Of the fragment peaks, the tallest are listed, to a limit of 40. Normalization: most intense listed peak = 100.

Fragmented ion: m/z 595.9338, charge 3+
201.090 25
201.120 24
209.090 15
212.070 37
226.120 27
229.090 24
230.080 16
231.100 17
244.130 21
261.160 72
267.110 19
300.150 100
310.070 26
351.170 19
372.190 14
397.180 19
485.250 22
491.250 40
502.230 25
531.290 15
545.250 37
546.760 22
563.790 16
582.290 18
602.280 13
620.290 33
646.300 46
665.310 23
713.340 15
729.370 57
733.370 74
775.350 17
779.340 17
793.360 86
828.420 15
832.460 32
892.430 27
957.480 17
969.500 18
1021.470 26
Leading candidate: NNDNTEEHVLETENK
Est. probability: 90%
Modified residues: none | Elemental formula: C71H112N22O32 | Calculated monoisotopic mass: 1784.7813 Da | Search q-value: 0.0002 | From protein: B-cell receptor-associated protein (Bcap29, Q5XIU4) | Species: Rattus norvegicus | Measured neutral mass: 1784.780 Da | Residues whose order the peaks leave open: D3-E7, H8-V9, T12-E13, N14-K15
Labelled peaks:
b2-NH3	212.07
b2	229.09
y2-NH3	244.13
y2	261.16
y3-H2O	372.19
y8 2+	485.25
y4	491.25
y5-H2O	602.28
y5	620.29
y12-NH3 2+	713.34
y6	733.37
y13 2+	779.34
y8	969.50

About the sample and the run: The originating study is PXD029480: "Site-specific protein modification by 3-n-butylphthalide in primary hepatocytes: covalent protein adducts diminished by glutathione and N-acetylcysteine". The biological material was derived from Rattus norvegicus. Protease used: trypsin. MS instrument: Q Exactive HF-X.